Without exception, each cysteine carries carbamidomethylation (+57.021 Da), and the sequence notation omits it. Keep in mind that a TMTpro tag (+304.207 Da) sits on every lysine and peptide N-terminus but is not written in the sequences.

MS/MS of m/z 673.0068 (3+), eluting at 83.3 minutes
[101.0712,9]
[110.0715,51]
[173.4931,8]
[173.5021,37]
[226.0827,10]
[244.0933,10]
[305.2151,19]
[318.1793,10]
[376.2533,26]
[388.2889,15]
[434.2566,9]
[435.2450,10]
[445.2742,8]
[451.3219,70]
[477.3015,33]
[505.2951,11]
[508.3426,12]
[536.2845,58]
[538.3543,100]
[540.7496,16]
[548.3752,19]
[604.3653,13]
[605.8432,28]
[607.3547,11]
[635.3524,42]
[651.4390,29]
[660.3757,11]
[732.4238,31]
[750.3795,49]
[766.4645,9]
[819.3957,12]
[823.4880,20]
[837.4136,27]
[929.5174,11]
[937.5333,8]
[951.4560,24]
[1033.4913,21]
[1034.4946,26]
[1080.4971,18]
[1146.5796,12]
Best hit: ACVDSNENGDLSK
Estimated confidence: probable
Modifications: only the fixed ones | Formula: C70[13C]14H139N19[15N]4O31S | Mass error: -4.6 ppm | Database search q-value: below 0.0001
Peak annotations:
y1	451.3219
y2	538.3543
y3	651.4390
y4	766.4645
y5	823.4880
y6	937.5333
b1	376.2533
b2	536.2845
b3	635.3524
b4	750.3795
b5	837.4136
b6	951.4560
b7	1080.4971
b5-18	819.3957
a3	607.3547
NE-18 internal	226.0827
NE internal	244.0933
whole tag	305.2151

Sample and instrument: The sample under study is from Mus musculus. Cleaved with trypsin. Spectra were recorded on Orbitrap Fusion using HCD fragmentation.